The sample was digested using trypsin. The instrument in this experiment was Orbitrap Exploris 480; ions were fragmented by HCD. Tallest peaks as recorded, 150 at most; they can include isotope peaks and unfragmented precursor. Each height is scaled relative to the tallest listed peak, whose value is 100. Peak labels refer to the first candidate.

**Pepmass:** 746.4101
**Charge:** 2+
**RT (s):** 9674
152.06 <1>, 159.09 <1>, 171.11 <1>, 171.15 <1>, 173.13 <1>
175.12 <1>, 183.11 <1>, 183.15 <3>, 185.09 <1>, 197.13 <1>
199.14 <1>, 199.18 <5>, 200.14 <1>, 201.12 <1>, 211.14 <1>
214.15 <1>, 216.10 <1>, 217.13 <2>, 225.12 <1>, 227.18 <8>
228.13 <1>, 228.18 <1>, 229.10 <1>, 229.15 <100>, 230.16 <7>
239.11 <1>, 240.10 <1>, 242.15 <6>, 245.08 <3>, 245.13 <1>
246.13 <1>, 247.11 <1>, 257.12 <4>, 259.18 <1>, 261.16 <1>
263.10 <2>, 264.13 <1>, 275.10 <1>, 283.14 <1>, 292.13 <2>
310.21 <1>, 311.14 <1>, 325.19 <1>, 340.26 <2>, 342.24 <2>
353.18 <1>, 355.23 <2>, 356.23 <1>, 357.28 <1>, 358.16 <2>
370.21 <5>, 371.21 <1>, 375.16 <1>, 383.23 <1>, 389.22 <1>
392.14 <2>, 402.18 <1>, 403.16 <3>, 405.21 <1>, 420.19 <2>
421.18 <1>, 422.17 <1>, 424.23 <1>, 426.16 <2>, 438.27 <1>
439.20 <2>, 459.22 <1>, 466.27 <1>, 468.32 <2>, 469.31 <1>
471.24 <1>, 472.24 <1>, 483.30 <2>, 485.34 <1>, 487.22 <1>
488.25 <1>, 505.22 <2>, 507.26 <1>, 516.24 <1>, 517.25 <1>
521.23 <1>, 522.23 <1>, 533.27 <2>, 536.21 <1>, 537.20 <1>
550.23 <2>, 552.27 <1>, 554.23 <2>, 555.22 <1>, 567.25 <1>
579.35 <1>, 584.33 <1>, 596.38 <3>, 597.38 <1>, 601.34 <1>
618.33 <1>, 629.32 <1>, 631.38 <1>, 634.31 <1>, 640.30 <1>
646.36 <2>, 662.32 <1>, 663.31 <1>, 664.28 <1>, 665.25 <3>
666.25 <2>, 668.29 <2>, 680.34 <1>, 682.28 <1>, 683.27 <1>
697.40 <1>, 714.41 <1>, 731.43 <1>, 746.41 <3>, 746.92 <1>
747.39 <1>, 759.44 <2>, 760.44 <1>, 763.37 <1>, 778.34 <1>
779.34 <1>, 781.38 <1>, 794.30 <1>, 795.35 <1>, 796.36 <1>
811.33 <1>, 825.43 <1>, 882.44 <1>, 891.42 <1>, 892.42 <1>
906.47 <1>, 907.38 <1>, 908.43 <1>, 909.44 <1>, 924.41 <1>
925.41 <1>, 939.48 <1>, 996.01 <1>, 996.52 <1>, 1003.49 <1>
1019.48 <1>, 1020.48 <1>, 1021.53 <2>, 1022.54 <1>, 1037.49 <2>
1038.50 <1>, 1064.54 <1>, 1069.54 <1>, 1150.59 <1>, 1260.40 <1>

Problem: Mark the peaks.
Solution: 229.15: y2; 342.24: y3; 227.18: b2; 340.26: b3; 468.32: b4; 596.38: b5; 759.44: b6; 1021.53: b8; 211.14: y2-H2O; 579.35: b5-NH3; 199.18: a2; 746.41: prec++; 214.15: internal-LQ-CO; 242.15: internal-LQ; 245.08: internal-DE; 257.12: internal-QQ; 263.10: internal-FD; 264.13: internal-QY-CO; 283.14: internal-YF-CO; 292.13: internal-QY; 311.14: internal-YF; 355.23: internal-ILQ; 358.16: internal-DEL; 370.21: internal-LQQ; 420.19: internal-QQY; 426.16: internal-YFD; 439.20: internal-QYF; 483.30: internal-ILQQ; 533.27: internal-LQQY; 554.23: internal-QYFD; 567.25: internal-QQYF; 228.18: b2 iso1; 230.16: y2 iso1; 371.21: internal-LQQ iso1; 597.38: b5 iso1; 760.44: b6 iso1; 1022.54: b8 iso1

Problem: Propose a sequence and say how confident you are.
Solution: IILQQYFDELPL (prob. 99%)